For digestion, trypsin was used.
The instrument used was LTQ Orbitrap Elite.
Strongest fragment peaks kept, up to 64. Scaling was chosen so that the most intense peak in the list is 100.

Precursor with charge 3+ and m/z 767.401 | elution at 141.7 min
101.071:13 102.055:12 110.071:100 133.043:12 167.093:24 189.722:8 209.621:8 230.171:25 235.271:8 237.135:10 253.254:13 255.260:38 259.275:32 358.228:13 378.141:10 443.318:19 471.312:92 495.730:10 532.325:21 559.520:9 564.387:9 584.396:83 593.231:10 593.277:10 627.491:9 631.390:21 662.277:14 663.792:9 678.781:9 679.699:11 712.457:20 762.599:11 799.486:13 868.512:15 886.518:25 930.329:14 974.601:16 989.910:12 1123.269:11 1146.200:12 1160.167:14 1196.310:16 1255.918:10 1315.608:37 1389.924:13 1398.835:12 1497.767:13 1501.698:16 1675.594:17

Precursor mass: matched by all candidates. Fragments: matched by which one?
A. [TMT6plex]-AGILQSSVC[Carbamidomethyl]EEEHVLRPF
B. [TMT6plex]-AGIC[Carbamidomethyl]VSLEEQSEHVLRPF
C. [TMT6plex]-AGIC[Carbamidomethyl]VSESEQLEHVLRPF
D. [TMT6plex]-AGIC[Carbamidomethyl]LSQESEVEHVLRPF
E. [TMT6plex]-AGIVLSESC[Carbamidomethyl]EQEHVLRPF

A ([TMT6plex]-AGILQSSVC[Carbamidomethyl]EEEHVLRPF).

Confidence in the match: high
Marked peaks:
  101.07 imm(Q)
  102.06 imm(E)
  110.07 imm(H)
  133.04 imm(C(cam))
  230.17 whole tag
  237.14 int(HV)
  358.23 b2
  443.32 a3
  471.31 b3
  532.33 y4
  584.40 b4
  631.39 y5
  712.46 b5
  799.49 b6
  868.51 b7-H2O
  886.52 b7
  1315.61 y10
  1501.70 y12